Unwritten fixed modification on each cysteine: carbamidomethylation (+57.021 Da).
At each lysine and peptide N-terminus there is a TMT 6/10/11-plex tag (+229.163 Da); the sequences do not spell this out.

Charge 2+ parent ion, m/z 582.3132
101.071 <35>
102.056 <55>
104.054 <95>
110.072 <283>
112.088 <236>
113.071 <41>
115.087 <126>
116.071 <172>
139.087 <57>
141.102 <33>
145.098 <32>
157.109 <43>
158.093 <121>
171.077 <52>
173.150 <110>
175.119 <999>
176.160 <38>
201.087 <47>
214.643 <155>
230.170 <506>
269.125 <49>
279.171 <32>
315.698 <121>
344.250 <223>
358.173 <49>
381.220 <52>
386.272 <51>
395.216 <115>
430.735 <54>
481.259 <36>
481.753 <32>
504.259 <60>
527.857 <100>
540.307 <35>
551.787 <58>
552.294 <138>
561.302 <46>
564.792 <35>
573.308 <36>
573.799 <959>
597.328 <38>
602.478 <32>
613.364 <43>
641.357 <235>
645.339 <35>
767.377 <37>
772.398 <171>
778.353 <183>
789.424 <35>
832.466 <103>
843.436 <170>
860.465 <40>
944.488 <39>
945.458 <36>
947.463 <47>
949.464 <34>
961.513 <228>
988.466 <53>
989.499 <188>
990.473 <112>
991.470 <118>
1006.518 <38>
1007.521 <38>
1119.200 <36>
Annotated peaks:
175.119,y1
778.353,y7
386.272,b1
789.424,b5
395.216,b5++
860.465,b6
430.735,b6++
989.499,b7
157.109,y1-H2O
158.093,y1-NH3
358.173,y3-NH3
540.307,b3-NH3
641.357,b4-NH3
772.398,b5-NH3
843.436,b6-NH3
832.466,a6
961.513,a7
573.308,precursor-H2O++
573.799,precursor-NH3++
201.087,internal AE
102.056,imm. E
104.054,imm. M
112.088,imm. R-NH3
230.170,tag ion
Best hit: RGNTMAER - strong, 90%
Molecular formula: C43[13C]4H83N16[15N]O15S
Precursor error: +3.3 ppm
Explained intensity: 63%
Cleavages seen: 4 of 7
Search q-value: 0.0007
Protein match: Dystrobrevin alpha (Dtna, Q9D2N4)
Protein positions: 8-15
Species: Mus musculus
Stretches of unproven order: G2-M5

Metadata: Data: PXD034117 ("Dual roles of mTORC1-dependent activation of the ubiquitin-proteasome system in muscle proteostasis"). Taxon: Mus musculus. Conditions of this sample: material: skeletal muscle. Digestion: trypsin. Source instrument: Q Exactive HF.